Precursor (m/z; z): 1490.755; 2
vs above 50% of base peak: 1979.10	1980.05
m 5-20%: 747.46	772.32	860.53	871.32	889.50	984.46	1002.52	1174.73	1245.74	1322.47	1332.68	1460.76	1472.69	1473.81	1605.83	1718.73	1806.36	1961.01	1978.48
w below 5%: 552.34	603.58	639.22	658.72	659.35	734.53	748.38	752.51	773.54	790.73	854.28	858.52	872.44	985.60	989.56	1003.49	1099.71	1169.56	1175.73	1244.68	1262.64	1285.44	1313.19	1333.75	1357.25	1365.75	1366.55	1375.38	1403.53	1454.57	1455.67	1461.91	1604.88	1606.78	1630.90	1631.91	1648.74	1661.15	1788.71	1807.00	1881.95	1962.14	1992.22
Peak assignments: 603.58 y4; 747.46 y6 +GS; 860.53 y7 +I; 989.56 y8 +E; 1174.73 y10 +GQ; 1245.74 y11 +A; 1332.68 y12 +S; 1605.83 y15 +DSA; 1718.73 y16 +L; 1881.95 y17 +Y; 1979.10 y18 +P; 1322.47 y24^2; 1365.75 y25^2 +S; 889.50 b8; 1002.52 b9 +L; 1262.64 b11 +PY; 1648.74 b15; 1807.00 b17 +SA; 1992.22 b19 +GQ; 1961.01 y18-H2O; 659.35 b6-H2O; 772.32 b7-H2O; 871.32 b8-H2O; 984.46 b9-H2O; 1244.68 b11-H2O; 1630.90 b15-H2O; 1472.69 b13-H2O or y14-H2O; 748.38 y6+i; 872.44 b8-H2O+i; 985.60 b9-H2O+i; 1003.49 b9+i; 1175.73 y10+i; 1333.75 y12+i; 1606.78 y15+i; 1631.91 b15-H2O+i; 1962.14 y18-H2O+i; 1980.05 y18+i
Proposed peptides:
1) SYSPELIVLPYLDSASAGQEIGSWIER (99%)
Share of listed intensity explained: 83% | Cleavages seen: 14 of 26 | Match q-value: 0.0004 | Protein's organism: Magallana gigas | Order not shown by the fragments: S1-Y2, P4-V8, D13-A15, G18-Q19, G22-S23, W24-R27

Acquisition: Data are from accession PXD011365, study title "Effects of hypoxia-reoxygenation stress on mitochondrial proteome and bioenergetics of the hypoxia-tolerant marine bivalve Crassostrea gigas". The sample under study is from Magallana gigas. Peptides were generated by digestion with trypsin. The data were collected using CID fragmentation. Low-resolution MS/MS; allow 0.5 m/z on fragment masses.